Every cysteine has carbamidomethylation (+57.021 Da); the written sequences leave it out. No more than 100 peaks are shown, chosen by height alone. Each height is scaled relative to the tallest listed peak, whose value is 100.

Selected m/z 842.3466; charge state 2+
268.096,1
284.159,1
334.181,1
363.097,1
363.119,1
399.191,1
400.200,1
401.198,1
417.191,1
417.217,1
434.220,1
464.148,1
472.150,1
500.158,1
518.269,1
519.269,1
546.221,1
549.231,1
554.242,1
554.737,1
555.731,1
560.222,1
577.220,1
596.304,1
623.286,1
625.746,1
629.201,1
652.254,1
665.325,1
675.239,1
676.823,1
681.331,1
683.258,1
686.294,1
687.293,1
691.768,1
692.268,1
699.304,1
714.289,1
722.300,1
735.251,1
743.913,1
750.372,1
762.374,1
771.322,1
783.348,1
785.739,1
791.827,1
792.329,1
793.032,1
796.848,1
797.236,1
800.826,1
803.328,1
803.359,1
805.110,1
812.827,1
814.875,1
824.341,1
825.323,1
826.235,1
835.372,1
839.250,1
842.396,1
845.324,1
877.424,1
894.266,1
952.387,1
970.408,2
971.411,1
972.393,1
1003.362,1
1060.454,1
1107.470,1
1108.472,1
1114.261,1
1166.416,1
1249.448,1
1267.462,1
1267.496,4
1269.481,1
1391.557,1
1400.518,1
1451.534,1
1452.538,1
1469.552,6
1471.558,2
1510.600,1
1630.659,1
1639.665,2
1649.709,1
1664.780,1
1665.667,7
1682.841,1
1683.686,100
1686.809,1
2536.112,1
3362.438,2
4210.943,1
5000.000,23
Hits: {"TLSDCHECYTNQR": 0.90}
Mods: only the fixed ones | Calculated monoisotopic mass: 1682.6777 Da | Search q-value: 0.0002 | Neutral mass: 1682.679 Da | Order not fixed by the main ion series: E7-C8, N11-R13
Annotation:
- 1683.69: precursor
- 1469.55: y(11)
- 1267.50: y(9)
- 970.41: y(7)
- 681.33: y(5)
- 971.41: y(7) iso1
- 714.29: b(6)
- 692.27: y(10)²⁺ iso1
- 824.34: y(6)-NH3
- 791.83: y(12)²⁺
- 691.77: y(10)²⁺
- 792.33: y(12)²⁺ iso1
- 518.27: y(4)
- 1451.53: y(11)-H2O
- 1003.36: b(8)
- 1452.54: y(11)-H2O iso1
- 554.24: y(8)²⁺
- 1107.47: y(8)
- 1108.47: y(8) iso1
- 417.22: y(3)
- 399.19: b(4)-H2O
- 417.19: b(4)
- 683.26: y(10)-NH3²⁺
- 825.32: b(7)-H2O
- 1166.42: b(9)
- 625.75: y(9)-NH3²⁺
- 400.20: y(3)-NH3
- 686.29: a(6)
- 687.29: a(6) iso1
- 1267.46: b(10)
- 1249.45: b(10)-H2O
- 284.16: b(3)-H2O
- 952.39: y(7)-H2O

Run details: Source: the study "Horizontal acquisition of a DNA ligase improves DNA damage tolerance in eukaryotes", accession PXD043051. Species: Adineta vaga. Recorded for this sample: material: whole animal soluble protein extract. The protease here was trypsin. Spectrometer: timsTOF Pro.